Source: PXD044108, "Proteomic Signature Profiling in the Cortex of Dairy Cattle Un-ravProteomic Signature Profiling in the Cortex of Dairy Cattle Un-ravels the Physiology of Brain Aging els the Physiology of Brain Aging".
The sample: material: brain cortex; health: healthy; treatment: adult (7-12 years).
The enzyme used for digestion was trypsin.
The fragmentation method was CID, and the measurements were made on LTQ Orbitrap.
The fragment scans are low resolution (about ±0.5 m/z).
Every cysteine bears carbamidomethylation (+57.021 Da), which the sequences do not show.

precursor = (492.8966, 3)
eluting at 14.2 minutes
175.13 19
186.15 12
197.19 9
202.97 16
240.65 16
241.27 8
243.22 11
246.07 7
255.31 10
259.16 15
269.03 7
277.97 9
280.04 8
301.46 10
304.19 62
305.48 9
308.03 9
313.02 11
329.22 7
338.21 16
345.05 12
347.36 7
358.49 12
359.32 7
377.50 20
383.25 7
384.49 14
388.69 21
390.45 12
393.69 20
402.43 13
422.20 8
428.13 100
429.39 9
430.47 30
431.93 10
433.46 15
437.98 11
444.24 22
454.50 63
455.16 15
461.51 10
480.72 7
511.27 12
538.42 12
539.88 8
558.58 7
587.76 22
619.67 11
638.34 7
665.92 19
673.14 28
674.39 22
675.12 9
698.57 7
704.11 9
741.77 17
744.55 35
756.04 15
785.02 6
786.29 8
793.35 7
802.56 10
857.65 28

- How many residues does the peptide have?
  A total of 13 residues.

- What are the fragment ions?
  304.19 y2
338.21 y6^2
269.03 y7^3
454.50 y12^3
202.97 b2
175.13 y1 or a2
430.47 b8^2 or b4

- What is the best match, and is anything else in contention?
  DSARQDEGKGEER - 0.98

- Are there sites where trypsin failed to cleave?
  n = 2; after R4 and K9.